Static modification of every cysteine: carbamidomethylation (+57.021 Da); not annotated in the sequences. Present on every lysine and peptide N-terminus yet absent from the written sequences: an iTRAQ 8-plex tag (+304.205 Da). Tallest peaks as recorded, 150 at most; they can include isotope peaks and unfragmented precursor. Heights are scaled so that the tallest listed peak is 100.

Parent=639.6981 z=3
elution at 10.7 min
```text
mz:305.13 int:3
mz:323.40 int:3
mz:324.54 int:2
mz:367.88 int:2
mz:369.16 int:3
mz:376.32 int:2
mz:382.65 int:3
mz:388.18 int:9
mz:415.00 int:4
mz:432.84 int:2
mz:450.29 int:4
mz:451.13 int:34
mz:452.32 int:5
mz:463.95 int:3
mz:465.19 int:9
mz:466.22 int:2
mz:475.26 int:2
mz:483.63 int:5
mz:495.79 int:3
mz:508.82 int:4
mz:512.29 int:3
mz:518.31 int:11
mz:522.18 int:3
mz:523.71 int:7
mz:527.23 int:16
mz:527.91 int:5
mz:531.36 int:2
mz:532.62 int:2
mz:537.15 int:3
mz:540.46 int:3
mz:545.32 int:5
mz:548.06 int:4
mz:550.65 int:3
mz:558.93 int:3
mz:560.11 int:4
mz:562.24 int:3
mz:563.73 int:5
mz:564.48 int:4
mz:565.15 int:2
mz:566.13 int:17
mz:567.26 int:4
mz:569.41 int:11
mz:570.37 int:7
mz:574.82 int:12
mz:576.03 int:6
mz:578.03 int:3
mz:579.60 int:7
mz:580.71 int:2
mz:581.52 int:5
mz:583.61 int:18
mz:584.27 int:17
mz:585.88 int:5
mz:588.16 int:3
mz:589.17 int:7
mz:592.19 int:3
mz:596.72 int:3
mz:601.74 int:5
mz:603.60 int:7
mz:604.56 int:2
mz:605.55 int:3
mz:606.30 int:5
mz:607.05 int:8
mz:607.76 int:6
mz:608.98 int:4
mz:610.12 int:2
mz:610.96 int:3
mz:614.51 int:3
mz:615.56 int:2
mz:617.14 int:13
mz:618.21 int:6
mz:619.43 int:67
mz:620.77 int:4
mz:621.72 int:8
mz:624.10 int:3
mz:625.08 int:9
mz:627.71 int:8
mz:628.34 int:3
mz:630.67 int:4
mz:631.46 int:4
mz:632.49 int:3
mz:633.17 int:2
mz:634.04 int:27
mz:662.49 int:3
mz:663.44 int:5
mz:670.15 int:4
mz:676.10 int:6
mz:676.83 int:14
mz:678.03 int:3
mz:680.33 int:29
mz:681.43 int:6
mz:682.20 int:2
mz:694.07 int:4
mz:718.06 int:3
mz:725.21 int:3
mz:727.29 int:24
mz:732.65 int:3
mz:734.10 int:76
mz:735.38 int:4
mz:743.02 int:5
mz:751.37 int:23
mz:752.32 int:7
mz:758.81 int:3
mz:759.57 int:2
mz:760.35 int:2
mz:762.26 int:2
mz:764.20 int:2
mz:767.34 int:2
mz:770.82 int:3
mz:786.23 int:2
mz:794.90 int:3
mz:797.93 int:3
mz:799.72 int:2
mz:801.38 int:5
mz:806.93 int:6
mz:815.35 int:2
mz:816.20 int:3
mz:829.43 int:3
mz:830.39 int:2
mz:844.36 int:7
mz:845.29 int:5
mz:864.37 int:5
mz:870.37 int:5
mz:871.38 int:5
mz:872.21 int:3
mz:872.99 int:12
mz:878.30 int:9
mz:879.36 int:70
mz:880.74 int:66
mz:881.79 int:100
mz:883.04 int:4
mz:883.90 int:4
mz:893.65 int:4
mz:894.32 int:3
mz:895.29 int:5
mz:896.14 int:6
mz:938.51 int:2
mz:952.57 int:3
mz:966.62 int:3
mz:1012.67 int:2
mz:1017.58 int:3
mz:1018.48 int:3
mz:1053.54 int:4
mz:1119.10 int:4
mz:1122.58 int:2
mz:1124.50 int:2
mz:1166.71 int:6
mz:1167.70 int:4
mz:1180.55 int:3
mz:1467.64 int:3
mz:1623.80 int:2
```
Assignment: RGETFASLANDK (probable)
Monoisotopic mass: 1916.0577 Da; Precursor error: +7.7 ppm; Cleavages seen: 6 of 11; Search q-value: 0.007; Protein match: m7GpppN-mRNA hydrolase (DCP2, P53550); Measured neutral mass: 1916.072 Da; Order not fixed by the main ion series: R1-G2, E3-S7
Fragment ions: 734.10: b11++, 619.43: b9++ or a3+, 451.13: y1+, 680.33: y3+, 634.04: p-H2O+++, 751.37: y4+, 583.61: b8++, 566.13: y2+, 527.23: b7++, 676.83: b10++, 574.82: b8-H2O++, 518.31: b2+, 752.32: y4+ iso1, 681.43: y3+ iso1, 452.32: y1+ iso1, 864.37: y5+, 1053.54: b7+, 567.26: y2+ iso1

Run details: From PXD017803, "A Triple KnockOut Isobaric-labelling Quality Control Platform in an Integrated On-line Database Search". In terms of species, the sample is from Saccharomyces cerevisiae. The proteins were cleaved with trypsin. For these spectra the fragmentation method was CID. MS2 resolution: low (0.5 m/z tolerance).